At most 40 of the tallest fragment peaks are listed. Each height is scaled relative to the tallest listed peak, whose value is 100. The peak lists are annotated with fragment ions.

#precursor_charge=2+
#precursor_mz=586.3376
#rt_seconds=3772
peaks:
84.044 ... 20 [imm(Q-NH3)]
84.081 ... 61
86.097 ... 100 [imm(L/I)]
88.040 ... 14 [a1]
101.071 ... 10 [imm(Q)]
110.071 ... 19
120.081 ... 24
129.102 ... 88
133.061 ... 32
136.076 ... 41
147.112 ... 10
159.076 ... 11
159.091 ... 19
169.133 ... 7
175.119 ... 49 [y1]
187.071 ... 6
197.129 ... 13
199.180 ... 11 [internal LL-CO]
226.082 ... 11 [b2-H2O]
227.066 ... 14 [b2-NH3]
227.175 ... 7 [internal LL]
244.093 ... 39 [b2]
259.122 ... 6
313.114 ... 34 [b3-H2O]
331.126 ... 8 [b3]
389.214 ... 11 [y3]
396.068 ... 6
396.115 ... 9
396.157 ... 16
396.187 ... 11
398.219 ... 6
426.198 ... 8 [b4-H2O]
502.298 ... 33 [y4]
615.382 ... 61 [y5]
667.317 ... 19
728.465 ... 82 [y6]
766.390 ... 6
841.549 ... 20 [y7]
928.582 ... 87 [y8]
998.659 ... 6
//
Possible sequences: {"DQSLLLIVDR": "99%"}
Elemental formula: C51H90N14O17
Calculated monoisotopic mass: 1170.6608 Da
Mass error: -0.2 ppm
Intensity explained: 60%
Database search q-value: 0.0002
From protein: Syntaxin binding protein-1,2,3, putative (A0A3Q0KP16)
Neutral mass: 1170.661 Da
Order taken from the database: D1-Q2, V8-D9

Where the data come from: The sample was obtained from Schistosoma mansoni. The protein sample was treated with trypsin for digestion.